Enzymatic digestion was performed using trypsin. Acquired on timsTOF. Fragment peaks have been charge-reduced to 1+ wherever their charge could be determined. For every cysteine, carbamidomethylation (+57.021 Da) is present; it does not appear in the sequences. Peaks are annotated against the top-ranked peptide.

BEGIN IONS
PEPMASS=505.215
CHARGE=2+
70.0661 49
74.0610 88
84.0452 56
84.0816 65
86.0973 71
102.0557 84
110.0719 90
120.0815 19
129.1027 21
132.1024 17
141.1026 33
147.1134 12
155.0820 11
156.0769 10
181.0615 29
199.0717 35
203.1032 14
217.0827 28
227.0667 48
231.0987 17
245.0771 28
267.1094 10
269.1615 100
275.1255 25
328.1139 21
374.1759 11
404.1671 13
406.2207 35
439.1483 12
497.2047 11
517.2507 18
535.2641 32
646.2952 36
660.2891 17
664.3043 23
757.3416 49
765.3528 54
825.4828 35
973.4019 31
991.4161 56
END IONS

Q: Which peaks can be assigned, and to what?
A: imm(T) 74.0610; imm(E-H2O) 84.0452; imm(L/I) 86.0973; a1 102.0557; imm(H) 110.0719; y1 132.1024; int. TE-CO 203.1032; a2 217.0827; b2-H2O 227.0667; int. TE 231.0987; b2 245.0771; int. EH 267.1094; y2 269.1615; int. HH 275.1255; b3-H2O 328.1139; y6-H2O++ 374.1759; int. EHH 404.1671; y3 406.2207; y4-H2O 517.2507; y4 535.2641; y5-H2O 646.2952; y5 664.3043; y6 765.3528

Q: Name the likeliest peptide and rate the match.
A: EDTEEHHL
Estimated confidence: 99%
Next best: n/a